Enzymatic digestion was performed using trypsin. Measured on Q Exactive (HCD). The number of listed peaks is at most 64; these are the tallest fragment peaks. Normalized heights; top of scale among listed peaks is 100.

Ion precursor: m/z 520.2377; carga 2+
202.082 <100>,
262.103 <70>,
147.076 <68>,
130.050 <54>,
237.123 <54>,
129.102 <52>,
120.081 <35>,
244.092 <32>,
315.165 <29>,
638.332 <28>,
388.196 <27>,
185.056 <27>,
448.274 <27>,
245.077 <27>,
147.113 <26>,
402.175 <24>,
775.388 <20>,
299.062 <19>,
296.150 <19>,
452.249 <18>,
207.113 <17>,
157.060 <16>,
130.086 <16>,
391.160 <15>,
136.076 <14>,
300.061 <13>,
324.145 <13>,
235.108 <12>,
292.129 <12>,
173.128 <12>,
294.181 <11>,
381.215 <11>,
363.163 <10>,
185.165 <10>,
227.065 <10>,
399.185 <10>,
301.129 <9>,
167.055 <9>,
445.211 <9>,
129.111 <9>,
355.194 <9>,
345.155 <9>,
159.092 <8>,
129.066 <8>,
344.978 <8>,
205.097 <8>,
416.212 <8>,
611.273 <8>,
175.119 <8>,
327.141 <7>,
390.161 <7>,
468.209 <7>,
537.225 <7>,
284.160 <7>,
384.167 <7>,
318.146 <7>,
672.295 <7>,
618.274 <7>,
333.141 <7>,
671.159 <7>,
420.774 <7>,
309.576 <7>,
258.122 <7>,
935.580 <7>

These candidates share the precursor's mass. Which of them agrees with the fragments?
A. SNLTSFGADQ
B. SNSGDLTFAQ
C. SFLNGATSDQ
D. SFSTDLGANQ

Option A. In terms of matched b and y ions, the counts are 8 for A, 2 for B, 3 for C and 2 for D.

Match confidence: confident, 99%
Matched peaks:
120.081  imm. F
129.066  y1-H2O+
130.050  y1-NH3+
147.076  y1+
185.056  b2-NH3+
202.082  b2+
205.097  int FG
207.113  int SF-CO
235.108  int SF
244.092  y2-H2O+
245.077  y2-NH3+
262.103  y2+
292.129  int SFG
315.165  b3+
333.141  y3+
363.163  int SFGA
390.161  y4+
391.160  int FGAD
399.185  b4-NH3+
416.212  b4+
537.225  y5+